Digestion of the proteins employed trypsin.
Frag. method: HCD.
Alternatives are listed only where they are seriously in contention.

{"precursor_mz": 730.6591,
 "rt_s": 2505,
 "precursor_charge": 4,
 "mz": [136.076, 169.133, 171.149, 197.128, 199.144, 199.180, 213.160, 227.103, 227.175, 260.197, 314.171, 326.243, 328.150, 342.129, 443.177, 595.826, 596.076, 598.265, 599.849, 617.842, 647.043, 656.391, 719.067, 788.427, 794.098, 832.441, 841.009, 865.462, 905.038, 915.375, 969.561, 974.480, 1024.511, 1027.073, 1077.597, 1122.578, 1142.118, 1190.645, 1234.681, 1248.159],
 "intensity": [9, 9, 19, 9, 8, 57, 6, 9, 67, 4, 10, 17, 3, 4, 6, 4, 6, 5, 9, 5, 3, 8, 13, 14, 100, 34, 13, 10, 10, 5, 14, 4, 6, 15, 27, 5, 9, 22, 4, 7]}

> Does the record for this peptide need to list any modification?
No, none.

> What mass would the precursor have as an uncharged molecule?
2918.607 Da, i.e. (m/z − 1.00728) × 4.

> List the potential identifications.
LLVVDPETDEQLQKLGVQVREELLR [99%]

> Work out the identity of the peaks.
internal-VV-CO at 171.149 | internal-VV at 199.144 | a2 at 199.180 | internal-LV at 213.160 | internal-PE at 227.103 | b2 at 227.175 | internal-VVD at 314.171 | b3 at 326.243 | internal-PET at 328.150 | internal-DPE at 342.129 | internal-DPET at 443.177 | y10++ at 599.849 | y11++ at 656.391 | y20+++ at 794.098 | y21+++ at 832.441 | y14++ at 841.009 | y22+++ at 865.462 | y15++ at 905.038 | y16++ at 969.561 | y17++ at 1027.073 | y18++ at 1077.597 | y19++ at 1142.118 | y20++ at 1190.645 | y21++ at 1248.159